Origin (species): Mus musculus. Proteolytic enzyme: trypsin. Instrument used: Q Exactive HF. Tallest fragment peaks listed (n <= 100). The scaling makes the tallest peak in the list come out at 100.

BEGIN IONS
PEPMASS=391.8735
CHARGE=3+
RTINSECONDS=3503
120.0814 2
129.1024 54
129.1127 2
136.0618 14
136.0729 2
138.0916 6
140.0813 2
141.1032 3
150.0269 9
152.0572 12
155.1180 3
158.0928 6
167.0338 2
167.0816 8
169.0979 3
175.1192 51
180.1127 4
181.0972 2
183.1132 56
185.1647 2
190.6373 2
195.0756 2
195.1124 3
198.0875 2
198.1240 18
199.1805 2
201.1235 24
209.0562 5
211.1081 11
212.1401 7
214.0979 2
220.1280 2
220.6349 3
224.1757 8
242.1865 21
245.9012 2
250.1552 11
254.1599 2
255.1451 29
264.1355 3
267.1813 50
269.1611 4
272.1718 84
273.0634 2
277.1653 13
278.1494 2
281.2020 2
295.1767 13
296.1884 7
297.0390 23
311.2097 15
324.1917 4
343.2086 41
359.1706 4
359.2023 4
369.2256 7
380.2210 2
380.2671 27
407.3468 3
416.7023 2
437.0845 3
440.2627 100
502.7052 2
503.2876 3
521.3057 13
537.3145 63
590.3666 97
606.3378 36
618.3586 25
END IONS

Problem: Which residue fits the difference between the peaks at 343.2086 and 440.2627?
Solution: Gap: 97.0541 | Match: proline (P) | Residue mass: 97.0528

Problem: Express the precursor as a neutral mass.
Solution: The calculation (m/z − 1.00728) × 3 returns 1172.599 Da.

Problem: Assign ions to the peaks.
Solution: 175.1192 -> y1 | 272.1718 -> y2 | 343.2086 -> y3 | 440.2627 -> y4 | 220.6349 -> y4(2+) | 537.3145 -> y5 | 269.1611 -> y5(2+) | 158.0928 -> y1-NH3 | 254.1599 -> y2-H2O | 255.1451 -> y2-NH3 | 606.3378 -> y6-H3PO4 | 211.1081 -> b2-H2O | 324.1917 -> b3-H2O | 201.1235 -> a2 | 141.1032 -> int(PA-CO) | 169.0979 -> int(PA) | 195.1124 -> int(PP) | 242.1865 -> int(IK) | 129.1127 -> imm R

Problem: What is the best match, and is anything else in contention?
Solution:
- EVIKS[+79.9663]PPAPR (secure, 99%)

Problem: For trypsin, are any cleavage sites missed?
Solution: The enzyme failed to cut after K4, giving a count of 1.

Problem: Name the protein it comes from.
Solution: SAM and SH3 domain-containing protein 1 (Sash1, P59808), residues 431 to 440.

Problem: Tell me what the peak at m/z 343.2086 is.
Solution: m/z 343.2086 represents y3, namely the last 3 residues (APR), charge 1+.

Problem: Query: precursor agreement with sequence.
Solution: Calculated m/z: 391.8724; error: +2.7 ppm.